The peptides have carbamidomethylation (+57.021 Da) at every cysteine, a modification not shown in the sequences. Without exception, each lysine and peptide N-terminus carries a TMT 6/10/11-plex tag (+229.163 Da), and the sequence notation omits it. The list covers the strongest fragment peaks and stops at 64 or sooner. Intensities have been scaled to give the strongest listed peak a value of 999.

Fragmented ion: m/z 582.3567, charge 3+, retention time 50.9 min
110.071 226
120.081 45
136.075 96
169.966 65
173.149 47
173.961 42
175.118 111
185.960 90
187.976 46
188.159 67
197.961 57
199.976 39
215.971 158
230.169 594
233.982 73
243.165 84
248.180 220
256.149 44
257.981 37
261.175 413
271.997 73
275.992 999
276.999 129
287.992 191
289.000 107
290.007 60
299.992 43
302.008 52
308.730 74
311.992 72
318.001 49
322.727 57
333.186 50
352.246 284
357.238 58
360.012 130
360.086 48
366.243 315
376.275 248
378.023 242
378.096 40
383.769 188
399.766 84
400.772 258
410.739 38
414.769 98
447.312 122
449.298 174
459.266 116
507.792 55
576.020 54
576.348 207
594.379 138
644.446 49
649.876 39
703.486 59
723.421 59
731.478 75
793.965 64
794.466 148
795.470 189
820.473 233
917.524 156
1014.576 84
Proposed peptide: GKSPPPEFAK
Confidence in the match: 0.99
Calculated monoisotopic mass: 1744.0492 Da
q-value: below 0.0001
Taxon: Mus musculus
Residues the ladder does not order: G1-K2
Fragment annotation:
110.071 226 unknown
120.081 45 F immonium
136.075 96 unknown
169.966 65 unknown
173.149 47 unknown
173.961 42 unknown
175.118 111 unknown
185.960 90 unknown
187.976 46 unknown
188.159 67 unknown
197.961 57 unknown
199.976 39 unknown
215.971 158 unknown
230.169 594 intact tag
233.982 73 unknown
243.165 84 unknown
248.180 220 unknown
256.149 44 unknown
257.981 37 unknown
261.175 413 unknown
271.997 73 unknown
275.992 999 unknown
276.999 129 unknown
287.992 191 unknown
289.000 107 unknown
290.007 60 unknown
299.992 43 unknown
302.008 52 unknown
308.730 74 unknown
311.992 72 unknown
318.001 49 unknown
322.727 57 b2++
333.186 50 unknown
352.246 284 unknown
357.238 58 b3-H2O++
360.012 130 unknown
360.086 48 unknown
366.243 315 b3++
376.275 248 y1
378.023 242 unknown
378.096 40 unknown
383.769 188 unknown
399.766 84 unknown
400.772 258 unknown
410.739 38 y5++
414.769 98 b4++
447.312 122 y2
449.298 174 unknown
459.266 116 y6++
507.792 55 y7++
576.020 54 unknown
576.348 207 b7++
594.379 138 y3
644.446 49 b2
649.876 39 b8++
703.486 59 a3
723.421 59 y4
731.478 75 b3
793.965 64 unknown
794.466 148 unknown
795.470 189 unknown
820.473 233 y5
917.524 156 y6
1014.576 84 y7

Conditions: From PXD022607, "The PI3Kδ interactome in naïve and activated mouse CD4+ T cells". Biological source: Mus musculus. Sample conditions: material: CD4+ T cell blasts; extract: streptavidin affinity purification; mixed: p110δ-AviTag vs control pull-down, unstimulated vs TCR-stimulated. Peptides were generated by digestion with trypsin. Note that the data were acquired on Q Exactive Plus with HCD fragmentation.